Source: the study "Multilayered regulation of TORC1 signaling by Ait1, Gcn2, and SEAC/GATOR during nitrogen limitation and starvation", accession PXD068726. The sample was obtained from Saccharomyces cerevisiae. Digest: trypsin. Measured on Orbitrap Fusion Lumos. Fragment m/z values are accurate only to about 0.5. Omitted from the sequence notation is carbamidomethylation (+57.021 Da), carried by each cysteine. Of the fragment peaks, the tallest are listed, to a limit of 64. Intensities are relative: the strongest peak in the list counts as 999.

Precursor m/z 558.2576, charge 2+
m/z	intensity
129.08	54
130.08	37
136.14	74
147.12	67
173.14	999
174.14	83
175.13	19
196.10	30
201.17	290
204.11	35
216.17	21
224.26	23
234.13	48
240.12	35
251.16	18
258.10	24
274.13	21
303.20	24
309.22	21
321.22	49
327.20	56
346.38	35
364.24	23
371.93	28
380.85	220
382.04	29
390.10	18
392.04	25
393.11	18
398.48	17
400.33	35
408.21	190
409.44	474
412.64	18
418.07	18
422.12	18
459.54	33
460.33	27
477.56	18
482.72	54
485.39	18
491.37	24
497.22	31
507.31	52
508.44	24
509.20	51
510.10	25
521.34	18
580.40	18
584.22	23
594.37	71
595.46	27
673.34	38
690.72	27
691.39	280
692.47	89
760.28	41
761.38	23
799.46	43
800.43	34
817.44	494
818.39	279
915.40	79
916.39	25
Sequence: SLGS[Phospho]PSVSSSK - very high, 99%
Mods: phosphorylation on S4
Molecular formula: C42H75N12O21P
Error: +8.9 ppm
Share of listed intensity explained: 77%
Bond coverage: 9 of 10
From protein: Serine/threonine-protein kinase PTK2/STK2 (PTK2, P47116)
Location: 781-791
Protein's organism: Saccharomyces cerevisiae
Residues whose order the peaks leave open: S1-L2
Ion assignments: 147.12 -> y1, 173.14 -> a2, 201.17 -> b2, 216.17 -> y2-H2O, 234.13 -> y2, 240.12 -> b3-H2O, 258.10 -> b3, 303.20 -> y3-H2O, 321.22 -> y3, 327.20 -> b4-H3PO4, 380.85 -> y8-H3PO4++, 408.21 -> y4, 409.44 -> y9-H3PO4++, 507.31 -> y5, 508.44 -> y5 iso1, 594.37 -> y6, 595.46 -> y6 iso1, 673.34 -> y7-H2O, 691.39 -> y7, 692.47 -> y7 iso1, 817.44 -> y9-H3PO4, 818.39 -> y9-H3PO4 iso1, 915.40 -> y9, 916.39 -> y9 iso1